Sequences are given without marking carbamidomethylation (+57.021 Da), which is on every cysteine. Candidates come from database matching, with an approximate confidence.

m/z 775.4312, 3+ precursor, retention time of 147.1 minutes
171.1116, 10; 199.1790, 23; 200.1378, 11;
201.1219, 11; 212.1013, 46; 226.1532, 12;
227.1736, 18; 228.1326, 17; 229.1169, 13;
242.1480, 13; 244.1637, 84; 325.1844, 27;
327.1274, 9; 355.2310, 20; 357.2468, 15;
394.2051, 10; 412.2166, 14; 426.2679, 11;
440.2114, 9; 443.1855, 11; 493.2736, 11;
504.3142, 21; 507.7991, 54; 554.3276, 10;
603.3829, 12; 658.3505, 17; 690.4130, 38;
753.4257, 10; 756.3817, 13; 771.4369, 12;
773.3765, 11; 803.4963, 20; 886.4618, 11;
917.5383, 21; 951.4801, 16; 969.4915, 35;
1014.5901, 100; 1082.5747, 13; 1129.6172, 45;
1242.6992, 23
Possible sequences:
  LLQAQDSVGGILDPNLSVFLPK (confidence 99%)
Calculated mass: 2323.2787 Da
Precursor error: -3.0 ppm
Backbone bonds with an ion: 16 of 21
Measured neutral mass: 2323.272 Da
Fragment assignments:
ion	m/z
y2	244.1637
y3	357.2468
y4	504.3142
y5	603.3829
y6	690.4130
y7	803.4963
y8	917.5383
y9	1014.5901
y9(2+)	507.7991
y10	1129.6172
y11	1242.6992
b2	227.1736
b3	355.2310
b4	426.2679
b5	554.3276
b7	756.3817
b10	969.4915
b11	1082.5747
y2-18	226.1532
b10-18	951.4801
a2	199.1790
int(GI)	171.1116
int(NL-28)	200.1378
int(LS)	201.1219
int(PN)	212.1013
int(NL)	228.1326
int(LD)	229.1169
int(LQ)	242.1480
int(PNL)	325.1844
int(DPN)	327.1274
int(PNLS)	412.2166
int(LDPN)	440.2114
int(QAQD)	443.1855
int(PNLSVF)	658.3505

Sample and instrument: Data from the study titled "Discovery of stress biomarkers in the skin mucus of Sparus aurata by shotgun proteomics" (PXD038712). The sample comes from Sparus aurata. The digestion used trypsin. The data come from Q Exactive.